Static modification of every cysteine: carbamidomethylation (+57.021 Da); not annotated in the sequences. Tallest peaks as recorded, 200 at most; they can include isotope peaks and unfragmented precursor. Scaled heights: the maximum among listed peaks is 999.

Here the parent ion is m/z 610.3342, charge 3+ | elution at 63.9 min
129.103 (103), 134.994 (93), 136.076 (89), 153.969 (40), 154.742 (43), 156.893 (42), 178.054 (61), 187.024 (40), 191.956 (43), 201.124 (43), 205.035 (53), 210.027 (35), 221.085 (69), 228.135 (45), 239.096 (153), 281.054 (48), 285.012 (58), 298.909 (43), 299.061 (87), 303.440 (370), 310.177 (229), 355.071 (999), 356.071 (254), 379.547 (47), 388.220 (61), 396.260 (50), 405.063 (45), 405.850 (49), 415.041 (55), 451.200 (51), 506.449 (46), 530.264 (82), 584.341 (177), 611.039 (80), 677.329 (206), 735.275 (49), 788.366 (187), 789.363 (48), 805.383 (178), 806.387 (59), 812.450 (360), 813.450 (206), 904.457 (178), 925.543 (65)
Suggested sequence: STKAPVIDLVQFGYYK
Estimated confidence: 99%
Other possibilities: -
Elemental formula: C87H133N19O24
Theoretical neutral mass: 1827.9771 Da
Explained intensity: 43%
Bond coverage: 8 of 15
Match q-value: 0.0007
Source protein: Large ribosomal subunit protein uL15 (Dvir\GJ17732, B4LT63)
Organism: Drosophila virilis
Assigned peaks:
812.450 → b8
310.177 → y2
677.329 → y5
813.450 → b8+i
788.366 → y6-NH3
805.383 → y6
904.457 → y7
584.341 → b6
129.103 → y1-H2O
136.076 → Y immonium
530.264 → y4
925.543 → b9
388.220 → b4
806.387 → y6+i
396.260 → int. KAPV
789.363 → y6-NH3+i

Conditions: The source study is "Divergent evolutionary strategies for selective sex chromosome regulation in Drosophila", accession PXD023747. The biological material was derived from Drosophila virilis. Protease used: trypsin. The fragmentation method was HCD, and the measurements were made on Q Exactive HF.